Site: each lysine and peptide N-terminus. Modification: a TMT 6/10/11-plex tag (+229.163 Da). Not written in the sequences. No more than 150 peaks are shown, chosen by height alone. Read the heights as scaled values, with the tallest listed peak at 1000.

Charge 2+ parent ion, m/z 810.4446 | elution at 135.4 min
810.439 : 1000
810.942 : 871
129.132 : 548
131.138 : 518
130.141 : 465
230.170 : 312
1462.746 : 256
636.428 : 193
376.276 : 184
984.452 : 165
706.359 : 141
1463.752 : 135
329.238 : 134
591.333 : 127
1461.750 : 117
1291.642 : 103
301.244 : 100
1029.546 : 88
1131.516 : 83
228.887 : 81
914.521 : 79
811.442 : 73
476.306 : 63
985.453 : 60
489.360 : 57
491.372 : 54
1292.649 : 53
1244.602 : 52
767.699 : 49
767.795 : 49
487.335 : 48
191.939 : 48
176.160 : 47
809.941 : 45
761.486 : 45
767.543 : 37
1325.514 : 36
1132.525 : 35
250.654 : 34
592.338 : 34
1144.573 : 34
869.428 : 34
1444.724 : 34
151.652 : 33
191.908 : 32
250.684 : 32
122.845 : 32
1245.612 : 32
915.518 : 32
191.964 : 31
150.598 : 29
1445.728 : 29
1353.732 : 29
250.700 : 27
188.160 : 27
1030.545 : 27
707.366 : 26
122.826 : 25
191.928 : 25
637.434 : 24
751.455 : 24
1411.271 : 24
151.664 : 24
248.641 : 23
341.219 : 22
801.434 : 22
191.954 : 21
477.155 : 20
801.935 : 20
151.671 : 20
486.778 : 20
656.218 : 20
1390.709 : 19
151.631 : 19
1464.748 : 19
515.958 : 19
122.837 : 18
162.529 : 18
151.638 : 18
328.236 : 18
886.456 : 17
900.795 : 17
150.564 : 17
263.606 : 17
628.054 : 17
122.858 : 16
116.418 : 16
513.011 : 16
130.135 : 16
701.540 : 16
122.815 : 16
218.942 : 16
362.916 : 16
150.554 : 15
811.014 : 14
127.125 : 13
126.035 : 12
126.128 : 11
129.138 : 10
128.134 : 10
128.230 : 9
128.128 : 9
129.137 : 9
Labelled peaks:
126.128	reporter ion
127.125	reporter ion
128.128	reporter ion
128.134	reporter ion
129.132	reporter ion
129.137	reporter ion
129.138	reporter ion
130.135	reporter ion
130.141	reporter ion
131.138	reporter ion
230.170	intact tag
301.244	a1
329.238	b1
376.276	y1
476.306	b2
489.360	y2
591.333	b3
592.338	b3 M+1
636.428	y3
637.434	y3 M+1
706.359	b4
707.366	b4 M+1
751.455	y4
801.434	precursor-H2O^2
801.935	precursor-H2O^2 M+1
810.439	precursor^2
810.942	precursor^2 M+1
811.442	precursor^2 M+2
869.428	b5
914.521	y5
915.518	y5 M+1
984.452	b6
985.453	b6 M+1
1029.546	y6
1030.545	y6 M+1
1131.516	b7
1132.525	b7 M+1
1144.573	y7
1244.602	b8
1245.612	b8 M+1
1291.642	y8
1292.649	y8 M+1
Best hit: VFDDYDFIK [high]
Mods: only the fixed ones
Chemical formula: C72[13C]8H116N12[15N]2O21
Monoisotopic mass: 1618.8649 Da
Explained intensity: 74%
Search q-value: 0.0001
Protein: Beta-glucuronidase (uidA, A0A7Y7QF62)
Residues: 541-549
Taxon: Lacticaseibacillus rhamnosus

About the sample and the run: Derived from Lacticaseibacillus rhamnosus. Sample details: strain: BS-Pro-8 (KCTC 15876BP); material: bacterial vesicles (extracellular vesicles and cell-derived vesicles, pooled); method: TMT 6-plex, nano-LC C18, Orbitrap Exploris 480; tmt channels: extracellular vesicles and cell-derived vesicles. The digest was prepared with trypsin. Fragmentation = HCD.